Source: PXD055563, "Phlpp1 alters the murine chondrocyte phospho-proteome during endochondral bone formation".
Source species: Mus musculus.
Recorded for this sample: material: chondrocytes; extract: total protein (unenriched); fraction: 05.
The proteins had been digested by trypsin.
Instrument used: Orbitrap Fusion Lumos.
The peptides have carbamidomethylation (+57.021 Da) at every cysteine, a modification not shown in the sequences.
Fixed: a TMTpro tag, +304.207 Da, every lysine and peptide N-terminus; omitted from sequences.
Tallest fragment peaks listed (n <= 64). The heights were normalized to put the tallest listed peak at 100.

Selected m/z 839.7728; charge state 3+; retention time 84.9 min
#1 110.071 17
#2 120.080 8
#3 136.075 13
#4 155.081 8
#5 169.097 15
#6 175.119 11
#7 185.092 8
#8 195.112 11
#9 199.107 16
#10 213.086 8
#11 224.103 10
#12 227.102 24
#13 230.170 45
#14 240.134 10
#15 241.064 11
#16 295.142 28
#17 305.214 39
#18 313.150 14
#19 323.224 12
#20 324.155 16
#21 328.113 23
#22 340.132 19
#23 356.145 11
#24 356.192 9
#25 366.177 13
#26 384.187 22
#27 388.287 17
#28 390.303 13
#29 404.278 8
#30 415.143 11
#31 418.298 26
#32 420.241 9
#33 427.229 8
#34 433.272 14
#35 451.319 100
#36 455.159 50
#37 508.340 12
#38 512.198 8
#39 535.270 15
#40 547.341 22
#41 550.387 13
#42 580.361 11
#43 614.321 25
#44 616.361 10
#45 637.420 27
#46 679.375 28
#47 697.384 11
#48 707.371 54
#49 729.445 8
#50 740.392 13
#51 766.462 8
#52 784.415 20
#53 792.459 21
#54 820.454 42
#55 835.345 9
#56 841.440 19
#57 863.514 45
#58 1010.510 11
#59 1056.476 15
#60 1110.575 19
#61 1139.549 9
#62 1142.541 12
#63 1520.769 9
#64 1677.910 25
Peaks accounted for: y1 451.32; b3 707.37; y5 863.51; b4 820.45; whole tag 305.21; a3 679.38; y3 637.42; b1 418.30; int PDD 328.11; b2 547.34; a4 792.46; int PPE 324.16; a1 390.30; y2 550.39; int SPDD 415.14; y4 766.46; int PSPDD 512.20
Assignment: LECLPPEPSPDDPESVK [99%]
Mods: only the fixed ones
Elemental formula: C98[13C]14H179N21[15N]4O37S
Calculated monoisotopic mass: 2516.2966 Da
Precursor error: +0.0 ppm
Bonds covered: 9 of 16
Source protein: FAS-associated factor 2 (Faf2, Q3TDN2)
Residues: 347-363
Taxon: Mus musculus
Observed mass: 2516.297 Da
Stretches of unproven order: P5-D12